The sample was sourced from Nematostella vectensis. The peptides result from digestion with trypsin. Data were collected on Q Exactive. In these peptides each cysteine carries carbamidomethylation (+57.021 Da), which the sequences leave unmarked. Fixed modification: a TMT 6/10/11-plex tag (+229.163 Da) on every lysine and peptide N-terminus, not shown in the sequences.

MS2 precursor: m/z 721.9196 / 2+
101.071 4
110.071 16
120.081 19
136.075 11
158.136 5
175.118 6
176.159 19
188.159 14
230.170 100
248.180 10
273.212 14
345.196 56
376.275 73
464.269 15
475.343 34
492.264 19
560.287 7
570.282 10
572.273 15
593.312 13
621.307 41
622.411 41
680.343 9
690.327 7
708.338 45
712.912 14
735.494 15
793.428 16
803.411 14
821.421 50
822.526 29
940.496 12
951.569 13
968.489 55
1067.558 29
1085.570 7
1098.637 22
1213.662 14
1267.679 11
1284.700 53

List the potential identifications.
DFESLFVK
How sure: firm, 99%

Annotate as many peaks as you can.
230.170: whole tag; 376.275: y1; 345.196: b1; 968.489: b6; 821.421: b5; 708.338: b4; 621.307: b3; 622.411: y3; 475.343: y2; 1067.558: b7; 822.526: y5; 1098.637: y7; 120.081: immonium F; 492.264: b2; 793.428: a5; 735.494: y4; 464.269: a2; 803.411: b5-H2O; 712.912: precursor-H2O 2+; 593.312: a3; 951.569: y6; 940.496: a6; 680.343: a4; 690.327: b4-H2O

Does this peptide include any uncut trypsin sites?
None.

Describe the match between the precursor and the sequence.
Theory gives m/z 721.9184; the error is then +1.7 ppm.

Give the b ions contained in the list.
b1, b2, b3, b4, b5, b6 and b7.

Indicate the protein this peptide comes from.
ABC transporter domain-containing protein (NEMVEDRAFT_v1g82333, A7RI12), residues 774 to 781.